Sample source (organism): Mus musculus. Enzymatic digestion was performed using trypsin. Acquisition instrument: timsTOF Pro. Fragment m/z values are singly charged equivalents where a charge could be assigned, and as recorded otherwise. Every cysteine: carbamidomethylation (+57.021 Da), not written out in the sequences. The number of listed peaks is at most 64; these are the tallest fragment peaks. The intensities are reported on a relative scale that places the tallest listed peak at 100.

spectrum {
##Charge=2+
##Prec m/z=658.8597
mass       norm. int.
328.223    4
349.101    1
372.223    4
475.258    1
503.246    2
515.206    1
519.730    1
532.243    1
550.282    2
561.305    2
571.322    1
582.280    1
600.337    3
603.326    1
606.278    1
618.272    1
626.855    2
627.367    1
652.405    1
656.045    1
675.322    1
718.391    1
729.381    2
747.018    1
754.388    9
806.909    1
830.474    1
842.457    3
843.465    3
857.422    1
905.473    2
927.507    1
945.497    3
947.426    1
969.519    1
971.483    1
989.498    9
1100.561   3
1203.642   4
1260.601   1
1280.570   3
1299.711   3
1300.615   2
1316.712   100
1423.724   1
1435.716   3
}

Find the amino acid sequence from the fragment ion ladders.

Charge 2+ and m/z 658.8597 put the neutral mass of the precursor at 1315.705 Da.

Series: y; read from: C-terminus; start: water plus a proton (19.018):
y? 372.223: +353.205 = an unread stretch
y? 600.337: +228.114 = possibly D + L/I, or E + V
y? 729.381: +129.044 = E
y? 842.457: +113.076 = L/I
y? 989.498: +147.041 = M(+15.99)
y? 1203.642: +214.144 = possibly L/I + T
From the end of the y ladder to the whole peptide (MH+): 113.07 = L/I

b series, read from the N-terminus, beginning at a proton (1.007):
b? 328.223: +327.216 = an unread stretch
b? 475.258: +147.035 = M(+15.99)
b? 830.474: +355.216 = an unread stretch
b? 945.497: +115.023 = D
Between the last b ion and the whole peptide (MH+ - H2O): 353.20 = an unread stretch

The complement of y 600.337 lies 113.09 from b 830.474: L/I

Result: L<214.144>M[Oxidation]LELD<353.205>, incomplete where a mass is shown. Mass does not tell L from I, so L stands for either.

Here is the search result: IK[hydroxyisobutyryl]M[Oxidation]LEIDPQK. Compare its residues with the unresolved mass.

214.144: K[hydroxyisobutyryl], 214.132 by calculation
353.205: PQK, 353.206 by calculation
The peptide's calculated mass is 1315.706 Da.

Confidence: 90%
Peak annotations:
* 328.223 = b2
* 372.223 = y3
* 475.258 = b3
* 571.322 = b4-NH3
* 600.337 = y5
* 729.381 = y6
* 830.474 = b6
* 842.457 = y7
* 843.465 = y7+i
* 945.497 = b7
* 971.483 = y8-H2O
* 989.498 = y8
* 1203.642 = y9
* 1316.712 = p